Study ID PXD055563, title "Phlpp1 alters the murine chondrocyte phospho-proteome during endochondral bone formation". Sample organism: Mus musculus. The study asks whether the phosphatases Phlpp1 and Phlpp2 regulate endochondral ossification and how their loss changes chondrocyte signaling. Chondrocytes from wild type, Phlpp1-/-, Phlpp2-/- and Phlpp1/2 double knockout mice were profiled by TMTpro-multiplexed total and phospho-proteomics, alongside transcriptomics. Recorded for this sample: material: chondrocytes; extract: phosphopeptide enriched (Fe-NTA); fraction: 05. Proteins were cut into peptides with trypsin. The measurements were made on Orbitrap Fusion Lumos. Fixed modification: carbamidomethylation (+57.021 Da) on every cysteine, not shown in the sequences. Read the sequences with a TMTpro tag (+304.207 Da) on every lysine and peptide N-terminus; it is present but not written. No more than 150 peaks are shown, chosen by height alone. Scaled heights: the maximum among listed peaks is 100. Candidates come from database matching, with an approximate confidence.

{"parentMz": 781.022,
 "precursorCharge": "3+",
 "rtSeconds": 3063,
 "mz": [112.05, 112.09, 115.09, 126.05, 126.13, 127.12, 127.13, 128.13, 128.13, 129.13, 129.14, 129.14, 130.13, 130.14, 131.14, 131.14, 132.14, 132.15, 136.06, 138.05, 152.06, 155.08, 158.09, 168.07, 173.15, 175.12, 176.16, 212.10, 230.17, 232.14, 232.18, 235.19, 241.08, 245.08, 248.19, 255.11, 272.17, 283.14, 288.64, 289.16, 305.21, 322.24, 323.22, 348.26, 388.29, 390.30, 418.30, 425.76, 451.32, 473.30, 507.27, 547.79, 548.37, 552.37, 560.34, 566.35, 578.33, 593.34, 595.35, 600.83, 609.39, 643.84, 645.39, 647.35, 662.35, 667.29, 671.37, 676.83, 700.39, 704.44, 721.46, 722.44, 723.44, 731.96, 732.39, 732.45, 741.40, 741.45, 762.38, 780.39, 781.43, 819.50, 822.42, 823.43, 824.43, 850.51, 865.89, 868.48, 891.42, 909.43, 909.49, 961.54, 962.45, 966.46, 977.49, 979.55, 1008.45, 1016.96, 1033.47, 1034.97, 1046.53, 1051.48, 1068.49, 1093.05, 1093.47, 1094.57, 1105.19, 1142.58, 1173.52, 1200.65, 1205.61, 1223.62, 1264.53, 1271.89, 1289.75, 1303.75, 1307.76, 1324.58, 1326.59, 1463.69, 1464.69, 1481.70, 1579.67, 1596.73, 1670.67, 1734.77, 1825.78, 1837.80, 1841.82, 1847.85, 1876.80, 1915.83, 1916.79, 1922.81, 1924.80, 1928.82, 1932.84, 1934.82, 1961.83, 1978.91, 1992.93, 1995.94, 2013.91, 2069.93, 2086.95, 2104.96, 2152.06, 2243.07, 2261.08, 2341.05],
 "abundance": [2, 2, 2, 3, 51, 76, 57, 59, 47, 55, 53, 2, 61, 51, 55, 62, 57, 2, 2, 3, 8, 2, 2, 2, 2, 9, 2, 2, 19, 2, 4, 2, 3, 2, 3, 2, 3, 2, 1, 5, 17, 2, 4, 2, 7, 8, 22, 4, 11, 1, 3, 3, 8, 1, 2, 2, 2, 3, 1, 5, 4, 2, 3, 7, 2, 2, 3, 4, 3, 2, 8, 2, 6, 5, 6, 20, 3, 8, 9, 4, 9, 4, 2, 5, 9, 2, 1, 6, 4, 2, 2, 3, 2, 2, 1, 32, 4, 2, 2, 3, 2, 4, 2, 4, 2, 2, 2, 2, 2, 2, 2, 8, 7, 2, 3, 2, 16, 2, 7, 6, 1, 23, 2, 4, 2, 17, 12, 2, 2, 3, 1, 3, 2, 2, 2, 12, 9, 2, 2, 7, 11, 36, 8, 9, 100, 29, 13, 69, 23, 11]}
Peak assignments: 175.12 is y1; 232.14 is y2; 289.16 is y3; 721.46 is y4; 850.51 is y5; 425.76 is y5²⁺; 979.55 is y6; 1094.57 is y7; 547.79 is y7²⁺; 1223.62 is y8; 676.83 is y9²⁺; 1481.70 is y10; 1596.73 is y11; 418.30 is b1; 578.33 is b2; 158.09 is y1-NH3; 704.44 is y4-NH3; 961.54 is y6-H2O; 1205.61 is y8-H2O; 1463.69 is y10-H2O; 1825.78 is y13-H3PO4; 647.35 is b3-H3PO4; 762.38 is b4-H3PO4; 891.42 is b5-H3PO4; 1264.53 is b8-H3PO4; 390.30 is a1; 2341.05 is precursor; 112.09 is imm R-NH3; 305.21 is cleaved tag; 126.13 is tag reporter; 127.12 is tag reporter; 127.13 is tag reporter; 128.13 is tag reporter; 128.13 is tag reporter; 129.13 is tag reporter; 129.14 is tag reporter; 129.14 is tag reporter; 130.13 is tag reporter; 130.14 is tag reporter; 131.14 is tag reporter; 131.14 is tag reporter; 132.14 is tag reporter; 132.15 is tag reporter; 1464.69 is y10-H2O M+1
Possible peptides:
* ICS[Phospho]DEEEDEEKGGR: 99%
Monoisotopic mass: 2340.0438 Da | Share of listed intensity explained: 58% | Backbone bonds with an ion: 13 of 13 | From protein: Ubinuclein-1 (Ubn1, Q4G0F8) | Location: 491-504 | Precursor neutral mass: 2340.044 Da